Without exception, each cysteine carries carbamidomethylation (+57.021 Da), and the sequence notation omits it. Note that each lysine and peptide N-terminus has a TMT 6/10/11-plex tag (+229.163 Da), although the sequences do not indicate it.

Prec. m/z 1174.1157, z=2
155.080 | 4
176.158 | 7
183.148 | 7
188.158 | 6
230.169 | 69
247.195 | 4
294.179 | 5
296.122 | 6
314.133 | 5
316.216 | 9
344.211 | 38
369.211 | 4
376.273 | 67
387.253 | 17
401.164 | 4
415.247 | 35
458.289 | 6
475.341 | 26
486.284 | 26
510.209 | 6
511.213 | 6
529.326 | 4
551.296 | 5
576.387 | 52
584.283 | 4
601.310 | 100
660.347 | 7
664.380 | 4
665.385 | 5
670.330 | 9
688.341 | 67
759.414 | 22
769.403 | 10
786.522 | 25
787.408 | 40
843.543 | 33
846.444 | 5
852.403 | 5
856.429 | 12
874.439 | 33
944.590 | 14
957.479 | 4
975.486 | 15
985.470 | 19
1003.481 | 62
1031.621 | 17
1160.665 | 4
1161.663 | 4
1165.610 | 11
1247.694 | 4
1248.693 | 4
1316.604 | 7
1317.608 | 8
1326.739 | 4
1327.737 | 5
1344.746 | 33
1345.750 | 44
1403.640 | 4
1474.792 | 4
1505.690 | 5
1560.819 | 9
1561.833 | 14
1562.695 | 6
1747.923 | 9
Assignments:
m/z 601.310: b4+
m/z 230.169: cleaved tag
m/z 688.341: b5+
m/z 376.273: y1+
m/z 1003.481: b8+
m/z 576.387: y3+
m/z 1345.750: y11+ isotope
m/z 787.408: b6+
m/z 344.211: b1+
m/z 415.247: b2+
m/z 874.439: b7+
m/z 843.543: y6+
m/z 1344.746: y11+
m/z 475.341: y2+
m/z 486.284: b3+
m/z 786.522: y5+
m/z 759.414: a6+
m/z 985.470: b8-H2O+
m/z 387.253: a2+
m/z 1031.621: y8+
m/z 975.486: a8+
m/z 1561.833: y13+ isotope
m/z 944.590: y7+
m/z 856.429: b7-H2O+
m/z 1165.610: precursor-NH3++
m/z 769.403: b6-H2O+
m/z 1560.819: y13+
m/z 316.216: a1+
m/z 670.330: b5-H2O+
m/z 1317.608: b11+ isotope
m/z 1316.604: b11+
m/z 660.347: a5+
m/z 296.122: internal SEP-H2O
m/z 458.289: a3+
m/z 314.133: internal SEP
m/z 1327.737: y11-H2O+ isotope
m/z 846.444: a7+
m/z 1403.640: b12+
m/z 1326.739: y11-H2O+
m/z 584.283: b4-NH3+
m/z 1161.663: y9+ isotope
m/z 1248.693: y10+ isotope
m/z 401.164: internal SEPS
m/z 1160.665: y9+
m/z 1247.694: y10+
m/z 369.211: internal TGPI
m/z 155.080: internal GP
Best hit: NAADSVSEPSESTGPITVK
Confidence in the match: 0.99
Chemical formula: C94[13C]8H169N23[15N]2O37 | Calculated mass: 2346.2320 Da | Matched intensity: 92% | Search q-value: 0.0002 | Order not fixed by the main ion series: P15-I16

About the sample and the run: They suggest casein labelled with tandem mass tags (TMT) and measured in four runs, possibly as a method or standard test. Digestion: trypsin. The peptide ions were fragmented by HCD.